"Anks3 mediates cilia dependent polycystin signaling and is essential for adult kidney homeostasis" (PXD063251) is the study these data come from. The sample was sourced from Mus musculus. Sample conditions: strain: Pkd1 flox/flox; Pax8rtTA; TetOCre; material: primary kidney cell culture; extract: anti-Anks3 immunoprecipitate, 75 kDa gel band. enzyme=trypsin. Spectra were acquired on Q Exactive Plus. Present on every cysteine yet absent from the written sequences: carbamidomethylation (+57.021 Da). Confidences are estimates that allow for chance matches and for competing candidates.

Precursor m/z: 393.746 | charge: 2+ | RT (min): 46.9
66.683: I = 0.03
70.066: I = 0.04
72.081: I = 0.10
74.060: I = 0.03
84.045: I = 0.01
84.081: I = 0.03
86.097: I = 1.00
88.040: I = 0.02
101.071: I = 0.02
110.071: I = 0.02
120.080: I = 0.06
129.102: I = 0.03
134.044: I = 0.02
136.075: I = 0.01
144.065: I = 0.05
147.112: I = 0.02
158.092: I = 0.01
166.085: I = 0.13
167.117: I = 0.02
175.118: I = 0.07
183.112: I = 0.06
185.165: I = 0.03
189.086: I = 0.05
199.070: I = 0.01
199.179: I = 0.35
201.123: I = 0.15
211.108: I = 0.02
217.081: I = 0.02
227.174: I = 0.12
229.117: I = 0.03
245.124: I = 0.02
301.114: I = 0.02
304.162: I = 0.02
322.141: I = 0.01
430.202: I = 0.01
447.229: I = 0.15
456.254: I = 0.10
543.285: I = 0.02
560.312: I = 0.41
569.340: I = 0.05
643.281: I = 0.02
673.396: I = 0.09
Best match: ILLGQSR (0.95)
Elemental formula: C34H63N11O10 | Monoisotopic mass: 785.4759 Da | Intensity explained: 65% | Protein match: NEDD4-binding protein 2-like 2 (N4bp2l2, Q8JZS6) | Residues: 413-419 | Taxon: Mus musculus | Precursor neutral mass: 785.477 Da | Residues whose order the peaks leave open: G4-S6
Peak annotations:
66.683: I = 0.03 "?"
70.066: I = 0.04 "?"
72.081: I = 0.10 "?"
74.060: I = 0.03 "?"
84.045: I = 0.01 "Q-NH3 immonium"
84.081: I = 0.03 "?"
86.097: I = 1.00 "L/I immonium"
88.040: I = 0.02 "?"
101.071: I = 0.02 "Q immonium"
110.071: I = 0.02 "?"
120.080: I = 0.06 "?"
129.102: I = 0.03 "?"
134.044: I = 0.02 "?"
136.075: I = 0.01 "?"
144.065: I = 0.05 "?"
147.112: I = 0.02 "?"
158.092: I = 0.01 "y1-NH3"
166.085: I = 0.13 "?"
167.117: I = 0.02 "?"
175.118: I = 0.07 "y1"
183.112: I = 0.06 "?"
185.165: I = 0.03 "?"
189.086: I = 0.05 "?"
199.070: I = 0.01 "?"
199.179: I = 0.35 "a2"
201.123: I = 0.15 "?"
211.108: I = 0.02 "?"
217.081: I = 0.02 "?"
227.174: I = 0.12 "b2"
229.117: I = 0.03 "?"
245.124: I = 0.02 "y2-NH3"
301.114: I = 0.02 "?"
304.162: I = 0.02 "?"
322.141: I = 0.01 "?"
430.202: I = 0.01 "y4-NH3"
447.229: I = 0.15 "y4"
456.254: I = 0.10 "?"
543.285: I = 0.02 "y5-NH3"
560.312: I = 0.41 "y5"
569.340: I = 0.05 "?"
643.281: I = 0.02 "?"
673.396: I = 0.09 "y6"